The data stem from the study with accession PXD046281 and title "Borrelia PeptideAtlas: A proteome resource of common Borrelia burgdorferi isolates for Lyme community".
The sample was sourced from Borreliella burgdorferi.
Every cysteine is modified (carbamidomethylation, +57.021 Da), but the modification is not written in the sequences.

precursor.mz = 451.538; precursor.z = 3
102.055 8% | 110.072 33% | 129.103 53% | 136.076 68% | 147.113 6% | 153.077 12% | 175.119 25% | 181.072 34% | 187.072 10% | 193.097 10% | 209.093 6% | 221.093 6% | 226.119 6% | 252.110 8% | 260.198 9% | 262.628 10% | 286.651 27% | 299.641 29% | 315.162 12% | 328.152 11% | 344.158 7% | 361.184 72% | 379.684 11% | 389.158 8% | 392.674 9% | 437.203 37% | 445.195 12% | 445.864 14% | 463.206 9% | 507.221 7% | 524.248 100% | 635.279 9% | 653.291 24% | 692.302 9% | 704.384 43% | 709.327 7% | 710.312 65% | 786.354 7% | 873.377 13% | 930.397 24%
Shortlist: {"(+42.01)-HNKGYGEYGER with an M+1 precursor": "strong, 85%"}
Modifications: acetylation on the N-terminus
Formula: C58H82N18O20
Share of listed intensity explained: 58%
Bonds covered: 7 of 10
Order taken from the database: H1-K3, G9-E10
Ion assignments: y1 at 175.119; y3 at 361.184; y4 at 524.248; y4^2+ at 262.628; y5 at 653.291; y6 at 710.312; y7 at 873.377; y8 at 930.397; y3-NH3 at 344.158; y4-NH3 at 507.221; y5-H2O at 635.279; y6-H2O at 692.302; internal GE at 187.072; internal GY-CO at 193.097; internal GY at 221.093; imm. E at 102.055; imm. H at 110.072; imm. Y at 136.076